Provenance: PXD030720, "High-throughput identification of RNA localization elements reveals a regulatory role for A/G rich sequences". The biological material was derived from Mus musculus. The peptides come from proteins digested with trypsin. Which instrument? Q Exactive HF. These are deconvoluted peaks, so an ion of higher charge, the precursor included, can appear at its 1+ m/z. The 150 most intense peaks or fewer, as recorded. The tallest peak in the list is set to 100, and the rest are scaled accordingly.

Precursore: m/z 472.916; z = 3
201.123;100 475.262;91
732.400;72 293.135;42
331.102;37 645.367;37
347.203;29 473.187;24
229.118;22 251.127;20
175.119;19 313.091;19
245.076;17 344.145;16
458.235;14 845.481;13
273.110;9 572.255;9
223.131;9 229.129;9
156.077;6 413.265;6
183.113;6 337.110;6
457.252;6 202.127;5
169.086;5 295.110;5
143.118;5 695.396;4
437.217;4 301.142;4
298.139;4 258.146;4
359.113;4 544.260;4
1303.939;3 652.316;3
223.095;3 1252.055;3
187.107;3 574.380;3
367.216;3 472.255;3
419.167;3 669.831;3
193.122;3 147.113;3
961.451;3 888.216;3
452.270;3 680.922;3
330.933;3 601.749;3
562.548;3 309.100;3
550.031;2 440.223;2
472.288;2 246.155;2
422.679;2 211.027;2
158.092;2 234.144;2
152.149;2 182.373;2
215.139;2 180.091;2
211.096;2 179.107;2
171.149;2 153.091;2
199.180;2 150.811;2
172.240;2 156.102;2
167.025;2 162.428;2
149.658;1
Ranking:
1) DIEDVLSGIQTAR (very strong)
Modified residues: none
Explained intensity: 59%
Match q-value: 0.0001
Protein match: Calcium uptake protein 2, mitochondrial (Micu2, Q8CD10)
Position in protein: 128-140
Species: Mus musculus
Observed mass: 1415.726 Da
Stretches of unproven order: D1-I2, E3-V5, G8-I9
Annotated peaks:
175.119 → y1+
246.155 → y2+
347.203 → y3+
475.262 → y4+
645.367 → y6+
732.400 → y7+
845.481 → y8+
229.118 → b2+
572.255 → b5+
158.092 → y1-NH3+
229.129 → y2-NH3+
457.252 → y4-H2O+
458.235 → y4-NH3+
201.123 → a2+
544.260 → a5+
245.076 → internal ED
258.146 → internal LSG
344.145 → internal EDV
202.127 → a2+ isotope